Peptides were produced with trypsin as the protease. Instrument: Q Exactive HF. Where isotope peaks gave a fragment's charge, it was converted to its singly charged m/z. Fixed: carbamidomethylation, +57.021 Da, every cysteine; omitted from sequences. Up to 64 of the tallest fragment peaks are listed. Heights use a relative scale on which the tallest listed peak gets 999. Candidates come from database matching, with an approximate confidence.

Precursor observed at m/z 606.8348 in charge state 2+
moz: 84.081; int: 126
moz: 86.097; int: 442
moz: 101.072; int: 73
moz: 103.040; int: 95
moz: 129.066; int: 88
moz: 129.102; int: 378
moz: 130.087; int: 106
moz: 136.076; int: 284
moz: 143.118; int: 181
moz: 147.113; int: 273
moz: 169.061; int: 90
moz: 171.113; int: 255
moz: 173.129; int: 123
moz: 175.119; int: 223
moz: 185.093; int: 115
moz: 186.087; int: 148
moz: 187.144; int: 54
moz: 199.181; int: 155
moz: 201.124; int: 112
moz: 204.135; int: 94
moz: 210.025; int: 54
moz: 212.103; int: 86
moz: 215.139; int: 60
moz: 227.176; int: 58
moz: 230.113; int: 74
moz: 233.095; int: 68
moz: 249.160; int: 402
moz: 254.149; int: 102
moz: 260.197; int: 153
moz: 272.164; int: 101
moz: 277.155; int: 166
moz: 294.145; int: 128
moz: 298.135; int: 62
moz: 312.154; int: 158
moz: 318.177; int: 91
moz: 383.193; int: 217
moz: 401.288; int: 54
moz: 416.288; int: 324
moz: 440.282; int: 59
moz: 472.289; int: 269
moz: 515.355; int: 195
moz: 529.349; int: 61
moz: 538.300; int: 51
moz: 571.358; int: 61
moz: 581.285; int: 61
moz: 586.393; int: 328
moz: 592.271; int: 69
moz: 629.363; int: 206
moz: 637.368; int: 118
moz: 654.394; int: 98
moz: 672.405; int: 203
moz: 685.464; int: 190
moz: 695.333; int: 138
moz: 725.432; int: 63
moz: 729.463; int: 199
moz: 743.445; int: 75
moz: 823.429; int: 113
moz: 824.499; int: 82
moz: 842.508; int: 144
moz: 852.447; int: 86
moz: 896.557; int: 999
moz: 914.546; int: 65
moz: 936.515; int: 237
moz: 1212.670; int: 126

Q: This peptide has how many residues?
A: 10 amino acid residues.

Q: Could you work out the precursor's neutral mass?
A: 1211.655 Da, from (m/z − 1.00728) × 2.

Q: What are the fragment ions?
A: y1 = 147.113 | y2 = 204.135 | y3 = 318.177 | y6 = 695.333 | y7 = 823.429 | y8 = 936.515 | b2 = 277.155 | y1-H2O = 129.102 | y1-NH3 = 130.087 | a2 = 249.160 | parent = 1212.670 | imm. K-NH3 = 84.081 | imm. L/I = 86.097 | imm. Y = 136.076

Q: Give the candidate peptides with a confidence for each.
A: YILKDYVNGK
Posterior probability: 0.99